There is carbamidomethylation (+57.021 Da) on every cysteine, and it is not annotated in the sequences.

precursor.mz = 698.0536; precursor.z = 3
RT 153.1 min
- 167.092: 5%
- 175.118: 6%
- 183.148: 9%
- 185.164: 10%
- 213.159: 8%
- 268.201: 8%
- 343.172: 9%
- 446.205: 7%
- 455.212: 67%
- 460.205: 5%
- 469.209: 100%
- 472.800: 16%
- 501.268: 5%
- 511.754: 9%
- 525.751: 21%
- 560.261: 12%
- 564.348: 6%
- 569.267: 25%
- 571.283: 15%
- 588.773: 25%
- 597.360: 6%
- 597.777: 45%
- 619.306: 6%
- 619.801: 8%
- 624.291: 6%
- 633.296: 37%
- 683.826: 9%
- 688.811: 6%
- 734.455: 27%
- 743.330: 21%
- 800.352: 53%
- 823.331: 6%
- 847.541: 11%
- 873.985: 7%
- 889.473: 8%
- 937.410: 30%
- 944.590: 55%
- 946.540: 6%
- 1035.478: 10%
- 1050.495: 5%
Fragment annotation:
- y1, 175.118
- y4, 564.348
- y6, 734.455
- y7, 847.541
- y8, 944.590
- y8^2, 472.800
- b2, 213.159
- b6, 597.360
- b9, 1035.478
- a2, 185.164
Peptide call: VIVGDLYCDIPLGLYIIR
Probability correct: 0.90
Chemical formula: C98H158N22O26S
Monoisotopic mass: 2091.1438 Da
Precursor error: -2.3 ppm
Explained intensity: 21%
Bond coverage: 8 of 17
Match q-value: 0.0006
Precursor neutral mass: 2091.139 Da
Order taken from the database: V1-I2, V3-L6, Y7-D9, G13-L14, Y15-I17

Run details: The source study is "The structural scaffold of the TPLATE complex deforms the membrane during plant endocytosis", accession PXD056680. Species: Arabidopsis thaliana. Peptides were produced with trypsin as the protease.